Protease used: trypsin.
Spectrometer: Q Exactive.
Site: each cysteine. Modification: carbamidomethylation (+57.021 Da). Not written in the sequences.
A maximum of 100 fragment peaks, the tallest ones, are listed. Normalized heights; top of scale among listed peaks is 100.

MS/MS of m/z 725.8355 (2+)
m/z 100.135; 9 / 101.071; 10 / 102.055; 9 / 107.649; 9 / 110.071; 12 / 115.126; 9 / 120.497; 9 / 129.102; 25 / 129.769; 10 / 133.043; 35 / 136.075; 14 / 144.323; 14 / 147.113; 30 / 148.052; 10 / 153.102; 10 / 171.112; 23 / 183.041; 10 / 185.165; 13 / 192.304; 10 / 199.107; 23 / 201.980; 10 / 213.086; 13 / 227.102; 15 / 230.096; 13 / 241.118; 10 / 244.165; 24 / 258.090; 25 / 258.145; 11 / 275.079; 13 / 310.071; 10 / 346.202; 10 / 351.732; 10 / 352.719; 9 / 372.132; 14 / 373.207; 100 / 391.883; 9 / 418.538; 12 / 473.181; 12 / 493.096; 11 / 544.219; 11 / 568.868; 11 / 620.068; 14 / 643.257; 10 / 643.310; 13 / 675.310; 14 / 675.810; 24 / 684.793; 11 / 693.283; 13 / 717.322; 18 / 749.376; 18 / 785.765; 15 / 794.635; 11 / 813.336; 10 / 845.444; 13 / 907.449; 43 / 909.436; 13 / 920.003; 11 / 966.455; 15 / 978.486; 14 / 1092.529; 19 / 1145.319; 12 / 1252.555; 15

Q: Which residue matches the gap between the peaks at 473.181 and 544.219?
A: The gap amounts to 71.038; the matching residue is alanine (A) at residue mass 71.037.

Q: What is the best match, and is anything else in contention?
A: TPCNAGTFTQPEK - near certain, 99%

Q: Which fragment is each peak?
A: 373.207: y(3)+, 907.449: y(8)+, 133.043: imm C(cam), 147.113: y(1)+, 129.102: y(1)-H2O+, 171.112: a(2)+, 199.107: b(2)+, 1092.529: y(10)+, 749.376: y(6)+, 717.322: p-NH3++, 1252.555: y(11)+, 675.310: y(12)++, 372.132: int(PCN), 978.486: y(9)+, 473.181: b(4)+, 258.145: y(2)-H2O+, 544.219: b(5)+, 101.071: imm Q, 102.055: imm E

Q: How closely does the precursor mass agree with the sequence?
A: From the calculated m/z, 725.8352, an error of +0.4 ppm follows.

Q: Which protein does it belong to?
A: Mitotic checkpoint protein BUB3 (BUB3, A0A671Y7E4), residues 127 to 139.